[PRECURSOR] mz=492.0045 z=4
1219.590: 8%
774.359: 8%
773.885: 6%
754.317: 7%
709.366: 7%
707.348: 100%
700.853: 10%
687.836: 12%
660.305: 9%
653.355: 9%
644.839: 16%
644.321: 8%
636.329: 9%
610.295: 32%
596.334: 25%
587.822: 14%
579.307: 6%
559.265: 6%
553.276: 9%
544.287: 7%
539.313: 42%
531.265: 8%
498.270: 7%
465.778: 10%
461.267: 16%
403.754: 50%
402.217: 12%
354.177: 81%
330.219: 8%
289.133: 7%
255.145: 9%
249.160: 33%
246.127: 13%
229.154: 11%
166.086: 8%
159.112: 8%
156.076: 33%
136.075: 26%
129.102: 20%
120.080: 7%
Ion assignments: 120.080 (imm F); 166.086 (y(1)); 289.133 (b(2)); 402.217 (b(3)); 403.754 (y(6) 2+); 461.267 (y(7) 2+); 531.265 (b(4)); 539.313 (y(9) 2+); 587.822 (y(10)-NH3 2+); 596.334 (y(10) 2+); 644.839 (y(11)-NH3 2+); 653.355 (y(11) 2+); 660.305 (b(5)); 709.366 (y(12)-NH3 2+); 773.885 (y(13)-NH3 2+)
Peptide matches: {"KC[+57.0215]IEENNGVDKRISRF": "45%", "KC[+57.0215]LEENNGVDKRVTRF": "45%"}
Measured neutral mass: 1963.989 Da

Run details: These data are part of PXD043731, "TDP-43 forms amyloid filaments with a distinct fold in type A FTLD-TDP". Sampled organism(s): Homo sapiens. Protein cleavage by chymotrypsin. Acquired on Orbitrap Eclipse with HCD.